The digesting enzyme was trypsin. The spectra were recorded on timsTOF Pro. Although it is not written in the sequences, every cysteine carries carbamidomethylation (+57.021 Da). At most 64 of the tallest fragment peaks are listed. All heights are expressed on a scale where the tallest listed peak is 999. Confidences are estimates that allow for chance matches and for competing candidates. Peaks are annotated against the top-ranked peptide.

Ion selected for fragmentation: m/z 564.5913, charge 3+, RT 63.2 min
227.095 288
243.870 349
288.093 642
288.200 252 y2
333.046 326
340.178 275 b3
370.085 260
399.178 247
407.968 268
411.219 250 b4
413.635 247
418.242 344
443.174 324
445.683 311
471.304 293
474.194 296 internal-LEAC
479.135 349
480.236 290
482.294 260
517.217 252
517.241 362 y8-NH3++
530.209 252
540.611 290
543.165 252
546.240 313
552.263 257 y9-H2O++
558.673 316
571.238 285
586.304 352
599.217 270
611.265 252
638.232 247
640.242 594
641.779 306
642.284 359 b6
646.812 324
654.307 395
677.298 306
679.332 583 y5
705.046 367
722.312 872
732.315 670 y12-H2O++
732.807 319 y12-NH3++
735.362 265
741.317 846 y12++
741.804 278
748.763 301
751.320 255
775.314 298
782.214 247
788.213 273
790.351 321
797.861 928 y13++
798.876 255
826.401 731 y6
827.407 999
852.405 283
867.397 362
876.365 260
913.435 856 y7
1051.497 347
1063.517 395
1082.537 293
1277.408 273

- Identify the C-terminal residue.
  Arginine, symbol R.

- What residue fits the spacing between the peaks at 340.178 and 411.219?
  The difference is 71.041, which corresponds to alanine (A), residue mass 71.037.

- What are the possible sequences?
  PLEACAHSFFDELR (99%)

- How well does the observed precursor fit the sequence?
  That is an error of -14.9 ppm, since the calculated m/z is 564.5997.